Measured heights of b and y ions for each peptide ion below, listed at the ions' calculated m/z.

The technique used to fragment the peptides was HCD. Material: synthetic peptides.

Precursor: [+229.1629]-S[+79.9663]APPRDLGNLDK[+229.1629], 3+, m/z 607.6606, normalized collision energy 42
```text
376.28  100 y(1);
397.17  18 b(1);
467.22  4 b(6)²⁺;
468.21  8 b(2);
491.30  34 y(2);
565.26  3 b(3);
580.34  4 y(8)²⁺;
604.39  16 y(3);
628.86  5 y(9)²⁺;
677.39  26 y(10)²⁺;
712.91  11 y(11)²⁺;
718.43  9 y(4);
775.45  31 y(5);
888.54  8 y(6);
1003.56  7 y(7)
```

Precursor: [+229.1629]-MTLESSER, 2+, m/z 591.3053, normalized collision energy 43
```text
175.12  100 y(1);
304.16  6 y(2);
361.21  26 b(1);
391.19  4 y(3);
462.26  39 b(2);
478.23  28 y(4);
575.34  24 b(3);
607.27  5 y(5);
704.39  23 b(4);
720.35  6 y(6);
791.42  10 b(5);
821.40  9 y(7);
878.45  3 b(6)
```

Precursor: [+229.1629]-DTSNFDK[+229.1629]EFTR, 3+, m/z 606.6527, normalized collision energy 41
```text
175.12  100 y(1);
276.17  14 y(2);
345.20  62 b(1);
423.24  42 y(3);
446.24  32 b(2);
455.27  66 y(5)²⁺;
512.78  5 y(6)²⁺;
533.28  31 b(3);
552.28  14 y(4);
586.32  7 y(7)²⁺;
633.84  24 b(7)²⁺;
643.34  4 y(8)²⁺;
647.32  56 b(4);
686.86  7 y(9)²⁺;
698.36  28 b(8)²⁺;
737.38  31 y(10)²⁺;
771.90  5 b(9)²⁺;
794.39  13 b(5);
909.42  56 b(6);
1024.56  4 y(6);
1171.63  3 y(7);
1285.67  2 y(8);
1372.71  2 y(9)
```

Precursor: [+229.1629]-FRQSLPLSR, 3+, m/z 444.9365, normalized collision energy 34
```text
175.12  35 y(1);
236.65  21 y(4)²⁺;
262.15  6 y(2);
267.17  24 b(2)²⁺;
331.20  5 b(3)²⁺;
374.72  18 b(4)²⁺;
375.24  12 y(3);
377.24  6 b(1);
431.26  44 b(5)²⁺;
472.29  100 y(4);
478.79  2 y(8)²⁺;
479.79  26 b(6)²⁺;
533.34  6 b(2);
536.33  31 b(7)²⁺;
579.85  23 b(8)²⁺;
585.37  9 y(5);
672.40  11 y(6);
748.43  1 b(4);
800.46  8 y(7);
861.51  3 b(5)
```

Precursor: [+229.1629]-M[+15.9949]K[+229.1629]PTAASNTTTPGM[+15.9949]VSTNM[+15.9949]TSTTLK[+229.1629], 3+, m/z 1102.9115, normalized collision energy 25
```text
376.28  13 y(1);
489.36  5 y(2);
537.82  3 b(6)²⁺;
590.41  5 y(3);
621.33  1 y(9)²⁺;
638.36  3 b(8)²⁺;
688.88  7 b(9)²⁺;
691.46  5 y(4);
714.38  1 y(11)²⁺;
734.46  3 b(2);
739.41  16 b(10)²⁺;
778.49  9 y(5);
789.93  100 b(11)²⁺;
838.46  1 b(12)²⁺;
864.94  99 y(14)²⁺;
866.97  4 b(13)²⁺;
879.53  9 y(6);
915.46  20 y(15)²⁺;
940.49  15 b(14)²⁺;
965.99  3 y(16)²⁺;
990.02  29 b(15)²⁺;
1026.57  8 y(7);
1033.54  12 b(16)²⁺;
1074.64  3 b(6);
1084.06  5 b(17)²⁺;
1140.61  9 y(8);
1141.08  5 b(18)²⁺;
1161.67  3 b(7);
1214.60  4 b(19)²⁺;
1241.66  8 y(9);
1265.12  5 b(20)²⁺;
1275.71  3 b(8);
1308.64  3 b(21)²⁺;
1328.69  25 y(10);
1376.76  4 b(9);
1409.69  3 b(23)²⁺;
1427.76  8 y(11);
1466.23  5 b(24)²⁺;
1477.81  8 b(10);
1578.86  33 b(11);
1631.82  3 y(13);
1728.87  17 y(14)
```